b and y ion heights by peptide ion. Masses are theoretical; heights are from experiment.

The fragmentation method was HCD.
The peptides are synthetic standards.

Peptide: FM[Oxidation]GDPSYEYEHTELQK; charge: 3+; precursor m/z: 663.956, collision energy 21
147.113 (30) "y1"
275.171 (10) "y2"
295.111 (240) "b2"
352.133 (20) "b3"
378.206 (30) "y6²⁺"
388.255 (20) "y3"
467.159 (170) "b4"
524.259 (30) "y8²⁺"
588.780 (10) "y9²⁺"
618.346 (30) "y5"
651.244 (10) "b6"
670.312 (20) "y10²⁺"
686.761 (10) "b11²⁺"
713.828 (20) "y11²⁺"
755.405 (40) "y6"
762.354 (590) "y12²⁺"
801.806 (20) "b13²⁺"
814.308 (10) "b7"
819.868 (50) "y13²⁺"
848.378 (1000) "y14²⁺"
858.348 (20) "b14²⁺"
884.447 (20) "y7"
921.896 (120) "y15²⁺"
922.378 (120) "b15²⁺"
943.350 (20) "b8"
1047.510 (30) "y8"
1176.553 (20) "y9"

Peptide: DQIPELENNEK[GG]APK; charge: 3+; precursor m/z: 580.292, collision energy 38
147.113 (110) "y1"
244.093 (1000) "b2"
244.166 (390) "y2"
315.203 (120) "y3"
357.177 (60) "b3"
557.341 (90) "y4"
583.272 (50) "b5"
686.383 (50) "y5"
691.849 (60) "y11²⁺"
800.426 (60) "y6"
914.469 (120) "y7"
1043.512 (100) "y8"
1156.596 (100) "y9"
1285.638 (50) "y10"

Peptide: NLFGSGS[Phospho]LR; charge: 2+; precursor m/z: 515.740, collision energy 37
175.119 (1000) "y1"
228.134 (820) "b2"
288.203 (490) "y2"
300.131 (60) "y5²⁺"
375.203 (300) "b3"
599.255 (50) "y5"
656.276 (340) "y6"

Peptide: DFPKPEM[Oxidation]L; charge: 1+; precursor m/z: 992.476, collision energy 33
263.103 (90) "b2"
279.137 (300) "y2"
360.155 (60) "b3"
408.180 (60) "y3"
488.250 (30) "b4"
505.233 (1000) "y4"
585.303 (50) "b5"
633.328 (100) "y5"
714.346 (30) "b6"
730.380 (370) "y6"
877.449 (100) "y7"

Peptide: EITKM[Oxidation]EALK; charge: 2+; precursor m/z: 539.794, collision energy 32
147.113 (840) "y1"
243.134 (280) "b2"
260.197 (260) "y2"
331.234 (190) "y3"
344.182 (40) "b3"
368.207 (100) "y6²⁺"
374.681 (10) "b6²⁺"
418.731 (740) "y7²⁺"
460.277 (130) "y4"
472.277 (30) "b4"
475.273 (250) "y8²⁺"
607.312 (370) "y5"
619.312 (30) "b5"
735.407 (270) "y6"
748.355 (80) "b6"
819.392 (150) "b7"
836.455 (1000) "y7"
932.476 (80) "b8"

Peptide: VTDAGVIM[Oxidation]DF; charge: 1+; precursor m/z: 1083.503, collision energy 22
316.150 (20) "b3"
387.187 (30) "b4"
428.149 (290) "y3"
444.209 (220) "b5"
541.233 (1000) "y4"
543.277 (770) "b6"
640.301 (120) "y5"
656.361 (760) "b7"
697.323 (260) "y6"
768.360 (220) "y7"
803.397 (420) "b8"
883.387 (190) "y8"
918.424 (410) "b9"
984.434 (40) "y9"

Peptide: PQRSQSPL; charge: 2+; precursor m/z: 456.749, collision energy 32
226.119 (50) "b2"
229.155 (1000) "y2"
299.159 (90) "b5²⁺"
316.187 (80) "y3"
342.675 (180) "b6²⁺"
391.201 (120) "b7²⁺"
469.252 (50) "b4"
597.310 (240) "b5"
684.342 (640) "b6"
687.378 (130) "y6"
815.437 (230) "y7"

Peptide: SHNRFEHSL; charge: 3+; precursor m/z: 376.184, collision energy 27
110.071 (1000) "imm H"
132.102 (340) "y1"
219.134 (490) "y2"
225.098 (650) "b2"
248.125 (30) "b4²⁺"
321.659 (50) "b5²⁺"
356.193 (30) "y3"
386.180 (510) "b6²⁺"
394.706 (30) "y6²⁺"
451.728 (320) "y7²⁺"
454.710 (870) "b7²⁺"
495.242 (50) "b4"
498.226 (350) "b8²⁺"
520.257 (170) "y8²⁺"
642.311 (80) "b5"
771.353 (800) "b6"